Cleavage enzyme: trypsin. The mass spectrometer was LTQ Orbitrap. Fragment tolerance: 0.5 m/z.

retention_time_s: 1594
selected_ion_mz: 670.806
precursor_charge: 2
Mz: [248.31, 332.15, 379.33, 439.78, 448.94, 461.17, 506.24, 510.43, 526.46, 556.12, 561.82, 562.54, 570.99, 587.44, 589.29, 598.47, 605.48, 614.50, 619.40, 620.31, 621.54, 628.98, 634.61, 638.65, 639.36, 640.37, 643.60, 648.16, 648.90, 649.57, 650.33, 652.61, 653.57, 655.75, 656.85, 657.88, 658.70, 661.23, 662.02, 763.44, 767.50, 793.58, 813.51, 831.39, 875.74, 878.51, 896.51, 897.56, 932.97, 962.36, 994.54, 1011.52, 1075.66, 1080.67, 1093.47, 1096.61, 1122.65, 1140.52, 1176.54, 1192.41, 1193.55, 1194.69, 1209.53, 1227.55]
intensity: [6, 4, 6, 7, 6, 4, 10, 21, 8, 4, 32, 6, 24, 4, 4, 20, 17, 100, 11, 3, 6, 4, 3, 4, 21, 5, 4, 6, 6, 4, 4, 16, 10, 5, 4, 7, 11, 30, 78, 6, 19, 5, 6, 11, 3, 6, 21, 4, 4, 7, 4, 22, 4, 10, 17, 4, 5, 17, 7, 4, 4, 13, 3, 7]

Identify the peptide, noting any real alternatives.
ISEDEKEMMTK, 99%

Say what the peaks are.
ion	m/z
y2	248.31
y3	379.33
y7++	448.94
y8++	506.24
y4	510.43
y9-H2O++	561.82
y9++	570.99
y10-H2O++	605.48
y10++	614.50
y5	639.36
y5 isotope	640.37
prec-H2O++	662.02
y6	767.50
b7-H2O	813.51
b7	831.39
y7-H2O	878.51
y7	896.51
y7 isotope	897.56
b8	962.36
y8-NH3	994.54
y8	1011.52
b9-H2O	1075.66
b9	1093.47
y9	1140.52
b10-H2O	1176.54
b10	1194.69
y10-H2O	1209.53
y10	1227.55

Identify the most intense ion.
At m/z 614.50: y10++, corresponding to the last 10 residues (SEDEKEMMTK), charge 2+.

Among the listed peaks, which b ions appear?
b7, b8, b9 and b10.